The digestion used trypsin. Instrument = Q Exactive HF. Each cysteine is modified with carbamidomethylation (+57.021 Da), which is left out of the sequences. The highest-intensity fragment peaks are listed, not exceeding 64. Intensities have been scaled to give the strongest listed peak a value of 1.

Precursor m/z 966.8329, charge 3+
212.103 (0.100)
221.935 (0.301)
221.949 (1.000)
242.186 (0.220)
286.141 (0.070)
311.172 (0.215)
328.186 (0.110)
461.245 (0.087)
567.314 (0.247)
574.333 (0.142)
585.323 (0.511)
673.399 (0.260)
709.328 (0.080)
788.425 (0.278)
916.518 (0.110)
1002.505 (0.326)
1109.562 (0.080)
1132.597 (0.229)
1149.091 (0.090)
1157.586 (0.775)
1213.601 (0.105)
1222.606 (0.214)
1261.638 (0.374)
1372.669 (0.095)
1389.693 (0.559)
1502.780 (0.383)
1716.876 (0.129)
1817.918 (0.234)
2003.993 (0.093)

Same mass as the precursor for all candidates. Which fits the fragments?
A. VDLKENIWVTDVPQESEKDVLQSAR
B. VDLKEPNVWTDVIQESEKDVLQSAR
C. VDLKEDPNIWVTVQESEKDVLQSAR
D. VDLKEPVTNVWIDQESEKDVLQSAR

B, sequence VDLKEPNVWTDVIQESEKDVLQSAR.

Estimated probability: 99%
Assignments: y4 461.245; y5 574.333; y6 673.399; y7 788.425; y8 916.518; y10 1132.597; y11 1261.638; y12 1389.693; y13 1502.780; y15 1716.876; y16 1817.918; y17 2003.993; y17++ 1002.505; y20++ 1157.586; b3 328.186; b5 585.323; y12-NH3 1372.669; y21-NH3++ 1213.601; b5-H2O 567.314; internal PN 212.103; internal LK 242.186; internal PNV 311.172